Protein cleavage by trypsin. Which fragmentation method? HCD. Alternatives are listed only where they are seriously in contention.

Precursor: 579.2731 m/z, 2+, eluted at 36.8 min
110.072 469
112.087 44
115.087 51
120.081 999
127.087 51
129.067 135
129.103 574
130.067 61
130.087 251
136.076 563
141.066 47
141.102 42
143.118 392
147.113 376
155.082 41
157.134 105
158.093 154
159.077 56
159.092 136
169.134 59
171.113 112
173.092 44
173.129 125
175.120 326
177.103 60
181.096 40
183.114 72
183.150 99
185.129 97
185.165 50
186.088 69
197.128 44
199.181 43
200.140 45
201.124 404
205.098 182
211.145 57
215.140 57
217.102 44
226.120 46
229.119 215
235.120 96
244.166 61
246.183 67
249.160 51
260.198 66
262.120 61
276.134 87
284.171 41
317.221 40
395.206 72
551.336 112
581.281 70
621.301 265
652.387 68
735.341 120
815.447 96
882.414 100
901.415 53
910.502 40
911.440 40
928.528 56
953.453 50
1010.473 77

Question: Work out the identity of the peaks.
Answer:
ion	m/z
y1	175.120
y3	395.206
y5	621.301
y6	735.341
y7	882.414
y8	953.453
y9	1010.473
b2	205.098
b3	276.134
y1-NH3	158.093
a2	177.103
imm R-NH3	112.087
imm F	120.081
imm Y	136.076

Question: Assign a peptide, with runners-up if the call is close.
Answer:
- FGAFNPEGYR, 99%

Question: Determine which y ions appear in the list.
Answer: y1, y3, y5, y6, y7, y8 and y9.

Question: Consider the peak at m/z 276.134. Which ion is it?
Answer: mz=276.134; ion=b3; description=the first 3 residues (FGA), charge 1+

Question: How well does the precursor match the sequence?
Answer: Theoretical m/z 579.2724; mass error +1.3 ppm.

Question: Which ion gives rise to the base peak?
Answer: m/z 120.081 is identified as imm F, representing the immonium ion of phenylalanine.